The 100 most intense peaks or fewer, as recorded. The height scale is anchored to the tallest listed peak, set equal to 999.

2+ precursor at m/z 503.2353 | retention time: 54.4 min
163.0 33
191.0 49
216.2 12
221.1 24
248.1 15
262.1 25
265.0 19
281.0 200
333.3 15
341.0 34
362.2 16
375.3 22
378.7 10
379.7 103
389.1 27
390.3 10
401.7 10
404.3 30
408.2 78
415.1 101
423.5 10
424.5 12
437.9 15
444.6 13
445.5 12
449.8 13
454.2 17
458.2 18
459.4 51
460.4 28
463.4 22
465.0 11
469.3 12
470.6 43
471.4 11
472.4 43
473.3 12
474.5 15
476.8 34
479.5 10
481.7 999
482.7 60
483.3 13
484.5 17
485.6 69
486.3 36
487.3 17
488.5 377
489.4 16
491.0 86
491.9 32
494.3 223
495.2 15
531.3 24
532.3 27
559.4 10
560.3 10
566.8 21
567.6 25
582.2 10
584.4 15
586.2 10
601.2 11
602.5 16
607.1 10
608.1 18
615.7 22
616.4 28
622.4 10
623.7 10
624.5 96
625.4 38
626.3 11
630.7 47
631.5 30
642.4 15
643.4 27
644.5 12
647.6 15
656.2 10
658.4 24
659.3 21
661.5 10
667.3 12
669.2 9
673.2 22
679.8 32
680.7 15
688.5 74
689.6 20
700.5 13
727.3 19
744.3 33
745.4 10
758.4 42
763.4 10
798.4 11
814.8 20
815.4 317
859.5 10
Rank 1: (+43.01)-FGPEQAADK (85%)
Elemental formula: C43H64N12O16; Calculated mass: 1004.4563 Da; Error: -0.3 ppm; Backbone bonds with an ion: 6 of 8; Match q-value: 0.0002; Protein: Uncharacterized protein YukJ (yukJ, C0SPB1); Organism: Bacillus subtilis; Residues the ladder does not order: P3-E4, D8-K9
Ions assigned:
- y2, 262.1
- y4, 404.3
- y5, 532.3
- y7, 758.4
- y7²⁺, 379.7
- y8, 815.4
- b1, 191.0
- b6, 673.2
- b7, 744.3
- y6-H2O, 643.4
- a1, 163.0
- parent-H2O²⁺, 494.3
- y6-H2O isotope, 644.5
- b7 isotope, 745.4

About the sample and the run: Derived from Bacillus subtilis subsp. subtilis str. 168. The sample: strain: 168 trp+; material: cells; extract: Lys-C digest; method: LTQ Orbitrap Elite, CID. Fragmentation technique: CID. The fragment scans are low resolution (about ±0.5 m/z).